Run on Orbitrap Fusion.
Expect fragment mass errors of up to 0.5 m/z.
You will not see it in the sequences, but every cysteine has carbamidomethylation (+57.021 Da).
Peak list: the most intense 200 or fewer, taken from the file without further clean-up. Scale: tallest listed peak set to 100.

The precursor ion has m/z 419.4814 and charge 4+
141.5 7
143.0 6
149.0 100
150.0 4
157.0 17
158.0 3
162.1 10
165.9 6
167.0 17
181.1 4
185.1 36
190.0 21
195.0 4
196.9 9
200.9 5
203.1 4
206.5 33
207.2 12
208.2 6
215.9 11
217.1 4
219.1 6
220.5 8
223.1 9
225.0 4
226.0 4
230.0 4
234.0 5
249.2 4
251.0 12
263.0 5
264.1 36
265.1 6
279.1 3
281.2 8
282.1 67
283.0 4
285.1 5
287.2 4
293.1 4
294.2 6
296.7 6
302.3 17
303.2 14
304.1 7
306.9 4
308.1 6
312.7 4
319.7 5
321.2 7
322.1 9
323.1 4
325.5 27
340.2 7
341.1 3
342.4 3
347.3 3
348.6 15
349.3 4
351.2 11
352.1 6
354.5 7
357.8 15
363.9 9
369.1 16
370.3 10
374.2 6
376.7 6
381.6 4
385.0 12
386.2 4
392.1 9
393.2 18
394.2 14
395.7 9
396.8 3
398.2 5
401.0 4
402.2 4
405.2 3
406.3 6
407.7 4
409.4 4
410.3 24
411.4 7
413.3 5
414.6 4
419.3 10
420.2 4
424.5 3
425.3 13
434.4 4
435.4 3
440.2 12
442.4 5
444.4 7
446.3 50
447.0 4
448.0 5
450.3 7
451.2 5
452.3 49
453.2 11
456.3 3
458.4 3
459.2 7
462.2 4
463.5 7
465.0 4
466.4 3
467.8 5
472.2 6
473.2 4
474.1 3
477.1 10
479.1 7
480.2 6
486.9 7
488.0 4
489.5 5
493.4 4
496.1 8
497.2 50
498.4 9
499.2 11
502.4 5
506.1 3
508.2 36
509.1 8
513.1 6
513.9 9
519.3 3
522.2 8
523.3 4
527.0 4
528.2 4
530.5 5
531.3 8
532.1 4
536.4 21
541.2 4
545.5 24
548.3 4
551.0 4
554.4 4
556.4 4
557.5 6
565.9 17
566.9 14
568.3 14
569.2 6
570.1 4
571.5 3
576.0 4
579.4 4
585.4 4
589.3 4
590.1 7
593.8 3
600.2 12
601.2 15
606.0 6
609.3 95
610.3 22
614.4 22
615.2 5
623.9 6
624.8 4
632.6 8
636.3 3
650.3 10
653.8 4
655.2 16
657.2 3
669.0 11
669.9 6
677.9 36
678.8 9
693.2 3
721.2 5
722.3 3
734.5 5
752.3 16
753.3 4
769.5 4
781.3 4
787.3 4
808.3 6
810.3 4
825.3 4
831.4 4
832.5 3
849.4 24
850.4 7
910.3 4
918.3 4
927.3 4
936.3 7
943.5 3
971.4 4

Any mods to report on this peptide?
Yes, as follows: a heavy SILAC label on K1, a heavy SILAC label on R7 and a heavy SILAC label on R15.

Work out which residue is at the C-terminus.
R = arginine.

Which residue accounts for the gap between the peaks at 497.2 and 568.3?
Observed difference: 71.1. Matching residue: alanine (A). Residue mass: 71.0.

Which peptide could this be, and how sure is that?
K[Label:13C(6)15N(2)]ALHSDR[Label:13C(6)15N(4)]PPSASQPR[Label:13C(6)15N(4)]
Est. probability: 99%
Close rivals: none found

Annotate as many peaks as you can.
ion	m/z
y11²⁺	609.3
y2	282.1
y4	497.2
y12³⁺	452.3
y9²⁺	508.2
y2-H2O	264.1
y1	185.1
y12²⁺	677.9
y3	410.3
y8	849.4
b2-H2O	190.0
y10²⁺	565.9
y6	655.2
y7	752.3
y5	568.3
y8²⁺	425.3
b4-H2O	440.2
y4 M+1	498.4
y8 M+1	850.4
y3 M+1	411.4
b3	321.2
y5 M+1	569.2
y7 M+1	753.3
b4	458.4

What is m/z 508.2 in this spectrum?
For m/z 508.2, the assignment is y9²⁺: the last 9 residues (RPPSASQPR), charge 2+.

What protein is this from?
von Willebrand factor A domain-containing protein 5A (VWA5A, O00534), residues 630 to 644.